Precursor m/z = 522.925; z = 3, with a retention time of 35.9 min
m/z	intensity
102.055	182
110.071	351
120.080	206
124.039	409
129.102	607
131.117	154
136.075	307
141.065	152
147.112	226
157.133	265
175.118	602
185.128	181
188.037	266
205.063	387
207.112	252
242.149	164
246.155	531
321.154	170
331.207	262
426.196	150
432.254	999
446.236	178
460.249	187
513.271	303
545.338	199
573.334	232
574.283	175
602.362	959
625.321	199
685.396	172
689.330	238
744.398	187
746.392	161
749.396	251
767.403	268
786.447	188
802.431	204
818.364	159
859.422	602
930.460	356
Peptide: GM(ox)IKDQEM(ox)GLTGVR (0.99)
Mods: oxidation on M2 and oxidation on M8
Elemental formula: C63H111N19O23S2
Monoisotopic mass: 1565.7542 Da
Matched intensity: 41%
Source protein: Elongation factor G 2 (fusA2, Q9KPM5)
Position in protein: 626-639
Protein's organism: Vibrio cholerae
Fragment ions:
y4: 432.254
y6: 602.362
y1: 175.118
b2: 205.063
y3: 331.207
y7: 749.396
b6: 689.330
y11^2: 625.321
y5: 545.338
Imm-E: 102.055
b4: 446.236
y7-64: 685.396
b7: 818.364
b2-64: 141.065

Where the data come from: Biological source: Vibrio cholerae O1 biovar El Tor str. N16961. Conditions of this sample: material: cell lysate immunoprecipitate; genotype: wild type with SPA-tagged vcdP over-expression plasmid; treatment: anti-FLAG pull-down; medium: LB; time: mid-log phase. Digestion enzyme: trypsin. Note that the data were acquired on Q Exactive Plus with HCD fragmentation.